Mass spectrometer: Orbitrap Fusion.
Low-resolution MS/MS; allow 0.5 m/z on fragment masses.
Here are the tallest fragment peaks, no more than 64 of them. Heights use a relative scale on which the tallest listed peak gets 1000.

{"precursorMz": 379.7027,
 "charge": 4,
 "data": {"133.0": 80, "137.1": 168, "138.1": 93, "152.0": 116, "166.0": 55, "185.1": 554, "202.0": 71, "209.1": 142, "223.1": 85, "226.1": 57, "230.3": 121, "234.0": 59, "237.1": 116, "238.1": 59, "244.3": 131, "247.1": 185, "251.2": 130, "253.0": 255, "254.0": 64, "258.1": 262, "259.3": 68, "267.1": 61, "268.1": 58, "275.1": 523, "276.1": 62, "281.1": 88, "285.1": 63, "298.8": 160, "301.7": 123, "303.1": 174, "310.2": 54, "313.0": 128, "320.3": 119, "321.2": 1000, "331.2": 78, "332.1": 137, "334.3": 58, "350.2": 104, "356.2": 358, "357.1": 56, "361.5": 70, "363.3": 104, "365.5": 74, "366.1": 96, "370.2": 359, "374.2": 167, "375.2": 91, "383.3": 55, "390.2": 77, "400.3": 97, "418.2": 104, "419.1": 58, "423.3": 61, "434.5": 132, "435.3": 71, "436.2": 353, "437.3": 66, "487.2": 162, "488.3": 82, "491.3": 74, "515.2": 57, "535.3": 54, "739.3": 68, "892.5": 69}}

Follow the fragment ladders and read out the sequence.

Given a precursor m/z of 379.7027 and a charge of 4+, the neutral mass equals 1514.782 Da.

For the y series, read from the C-terminus and start from water plus a proton (19.018):
y? 185.1: +166.1 = an unread stretch
y? 321.2: +136.1 = an unread stretch
y? 436.2: +115.0 = D
y? 535.3: +99.1 = V
y? 892.5: +357.2 = an unread stretch
Difference between MH+ and the last y ion: 623.3 = an unread stretch

b ions: N-terminus first, starting mass one proton (1.007):
b2 275.1: +274.1 = a gap that fits C(+57.02) + N, or H + H (order open)
b3 374.2: +99.1 = V
b4 487.2: +113.0 = L/I
b6 739.3: +252.1 = a gap that fits D + H (order open)

Across the two ladders, b 487.2 to the complement of y 892.5: 137.1 = H
Across the two ladders, b 739.3 to the complement of y 892.5: 115.0 = D
Across the two ladders, b 739.3 to the complement of y 535.3: 242.2 = a gap that fits E + L/I, or K/Q + N (order open)

That gives [274.1]VLHD[242.2]VD[136.1][166.1]; these steps do not settle the rest. Each L may be isoleucine.

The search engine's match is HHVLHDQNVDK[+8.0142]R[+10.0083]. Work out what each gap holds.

274.1 Da is HH, whose residues add up to 274.118.
242.2 Da is QN, whose residues add up to 242.102.
136.1 Da is K[+8.0142], whose residues add up to 136.109.
166.1 Da is R[+10.0083], whose residues add up to 166.109.
The peptide's calculated mass is 1514.782 Da.

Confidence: firm, 99%
Labelled peaks: y1 = 185.1; b4^2 = 244.3; a2 = 247.1; b2 = 275.1; y2-18 = 303.1; b5^2 = 313.0; y2 = 321.2; b3-18 = 356.2; b3-18 13C = 357.1; b6^2 = 370.2; b3 = 374.2; y3-18 = 418.2; b7^2 = 434.5; y3 = 436.2; y3 13C = 437.3; b4 = 487.2; b8^2 = 491.3; y8^2 = 515.2; y4 = 535.3; b6 = 739.3; y7 = 892.5